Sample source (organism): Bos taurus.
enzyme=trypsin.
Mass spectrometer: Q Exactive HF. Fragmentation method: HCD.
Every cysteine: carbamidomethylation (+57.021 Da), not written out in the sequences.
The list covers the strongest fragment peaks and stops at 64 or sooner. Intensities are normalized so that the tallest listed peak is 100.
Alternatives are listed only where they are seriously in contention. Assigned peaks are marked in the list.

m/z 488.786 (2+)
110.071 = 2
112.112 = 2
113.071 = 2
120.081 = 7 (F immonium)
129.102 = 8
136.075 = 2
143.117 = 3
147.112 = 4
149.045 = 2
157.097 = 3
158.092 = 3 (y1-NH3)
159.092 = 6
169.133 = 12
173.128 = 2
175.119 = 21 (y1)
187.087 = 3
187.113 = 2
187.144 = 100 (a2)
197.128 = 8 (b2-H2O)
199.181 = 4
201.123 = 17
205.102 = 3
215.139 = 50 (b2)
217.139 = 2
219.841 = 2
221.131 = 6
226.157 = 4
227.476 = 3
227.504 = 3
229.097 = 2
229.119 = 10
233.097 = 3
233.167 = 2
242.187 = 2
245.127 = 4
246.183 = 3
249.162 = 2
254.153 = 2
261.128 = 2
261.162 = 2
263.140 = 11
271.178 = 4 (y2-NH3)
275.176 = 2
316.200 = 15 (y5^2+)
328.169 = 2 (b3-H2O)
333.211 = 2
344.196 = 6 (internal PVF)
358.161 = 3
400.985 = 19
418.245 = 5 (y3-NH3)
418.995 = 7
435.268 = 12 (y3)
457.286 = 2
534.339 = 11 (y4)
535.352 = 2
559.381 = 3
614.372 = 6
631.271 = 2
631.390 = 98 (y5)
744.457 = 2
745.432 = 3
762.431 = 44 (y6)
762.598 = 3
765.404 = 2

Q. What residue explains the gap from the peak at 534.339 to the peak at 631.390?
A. It works out to 97.051, which fits proline (P) (residue mass 97.053).

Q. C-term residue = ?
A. Arginine, symbol R.

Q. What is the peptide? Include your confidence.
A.
1. TLMPVFLR	confident

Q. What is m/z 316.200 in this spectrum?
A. Identity of m/z 316.200: y5^2+ - the last 5 residues (PVFLR), charge 2+.